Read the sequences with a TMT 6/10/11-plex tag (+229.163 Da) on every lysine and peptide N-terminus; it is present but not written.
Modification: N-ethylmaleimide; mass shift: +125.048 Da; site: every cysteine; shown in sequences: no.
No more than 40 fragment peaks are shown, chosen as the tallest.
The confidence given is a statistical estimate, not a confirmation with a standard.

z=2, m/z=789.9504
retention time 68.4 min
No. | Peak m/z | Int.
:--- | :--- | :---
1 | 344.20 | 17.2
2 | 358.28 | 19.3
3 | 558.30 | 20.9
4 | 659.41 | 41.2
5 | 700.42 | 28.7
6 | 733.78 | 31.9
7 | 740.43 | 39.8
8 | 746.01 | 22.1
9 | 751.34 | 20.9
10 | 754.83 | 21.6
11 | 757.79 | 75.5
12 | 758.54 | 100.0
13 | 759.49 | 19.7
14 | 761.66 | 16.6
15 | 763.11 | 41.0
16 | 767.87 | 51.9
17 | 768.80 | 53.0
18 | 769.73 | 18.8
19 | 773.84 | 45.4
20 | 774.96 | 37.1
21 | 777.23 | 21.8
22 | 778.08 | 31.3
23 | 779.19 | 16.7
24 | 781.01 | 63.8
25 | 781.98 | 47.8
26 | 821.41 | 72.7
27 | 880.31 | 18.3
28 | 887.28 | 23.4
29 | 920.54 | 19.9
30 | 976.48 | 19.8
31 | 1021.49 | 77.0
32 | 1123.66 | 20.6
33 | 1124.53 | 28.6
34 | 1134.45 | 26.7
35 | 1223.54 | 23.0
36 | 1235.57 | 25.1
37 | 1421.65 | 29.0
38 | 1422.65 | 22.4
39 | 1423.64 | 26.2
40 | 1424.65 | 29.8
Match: NTITVPASFMLR, very likely, 90%
Modified residues: only the fixed ones
Chemical formula: C68[13C]4H120N17[15N]O19S
Theoretical neutral mass: 1577.8802 Da
Matched intensity: 38%
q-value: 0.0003
Protein match: DDB1- and CUL4-associated factor 6 (Dcaf6, Q9DC22)
Location: 834-845
Protein's organism: Mus musculus
Identified fragments:
| m/z | ion |
|---|---|
| 821.41 | y7 |
| 920.54 | y8 +V |
| 1021.49 | y9 +T |
| 1134.45 | y10 +I |
| 1235.57 | y11 +T |
| 344.20 | b1 +N |
| 558.30 | b3 +TI |
| 659.41 | b4 +T |
| 758.54 | b5 +V |
| 740.43 | b5-H2O |
| 781.01 | precursor-H2O 2+ |
| 759.49 | b5 13C |

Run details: Sample: Mus musculus. The peptides come from proteins digested with trypsin. The peptide ions were fragmented by CID; the mass spectrometer was LTQ Orbitrap Velos. Low-resolution MS/MS; allow 0.5 m/z on fragment masses.